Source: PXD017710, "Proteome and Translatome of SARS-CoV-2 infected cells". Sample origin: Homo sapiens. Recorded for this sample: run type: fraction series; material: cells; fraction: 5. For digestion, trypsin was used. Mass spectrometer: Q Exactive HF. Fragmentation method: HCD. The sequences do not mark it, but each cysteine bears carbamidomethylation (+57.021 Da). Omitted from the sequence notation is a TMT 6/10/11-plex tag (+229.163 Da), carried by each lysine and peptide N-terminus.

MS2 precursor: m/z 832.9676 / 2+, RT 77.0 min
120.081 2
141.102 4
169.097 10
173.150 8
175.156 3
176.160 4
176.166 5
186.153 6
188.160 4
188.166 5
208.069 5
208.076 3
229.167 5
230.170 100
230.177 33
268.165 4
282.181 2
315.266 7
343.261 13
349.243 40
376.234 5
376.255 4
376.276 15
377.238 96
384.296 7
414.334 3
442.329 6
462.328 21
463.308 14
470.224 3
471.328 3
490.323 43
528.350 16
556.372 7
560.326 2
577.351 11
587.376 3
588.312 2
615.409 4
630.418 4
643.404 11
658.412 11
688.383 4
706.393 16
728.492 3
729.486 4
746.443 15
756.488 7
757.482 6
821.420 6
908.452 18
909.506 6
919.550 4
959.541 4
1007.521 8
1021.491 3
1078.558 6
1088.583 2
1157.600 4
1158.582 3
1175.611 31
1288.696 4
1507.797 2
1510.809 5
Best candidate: FLPAVSDENSK
Match confidence: 0.99
Elemental formula: C69[13C]8H123N15[15N]2O23 | Mass error: +1.2 ppm | Matched intensity: 71% | Bond coverage: 10 of 10 | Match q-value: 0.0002 | Taxon: Homo sapiens | Observed mass: 1663.921 Da
Fragment annotation:
- 230.170: whole tag
- 377.238: b1
- 490.323: b2
- 349.243: a1
- 1175.611: y9
- 462.328: a2
- 908.452: y6
- 706.393: y4
- 376.276: y1
- 463.308: y2
- 658.412: b4
- 577.351: y3
- 169.097: int PA
- 1007.521: y7
- 757.482: b5
- 821.420: y5
- 1078.558: y8
- 729.486: a5
- 268.165: int PAV
- 959.541: b7
- 688.383: y4-H2O
- 1288.696: y10
- 141.102: int PA-CO
- 630.418: a4
- 1157.600: y9-H2O
- 587.376: b3
- 1158.582: y9-NH3
- 470.224: int PAVSD
- 120.081: imm(F)
- 560.326: y3-NH3
- 282.181: int LPA
- 588.312: y9(2+)
- 1088.583: b8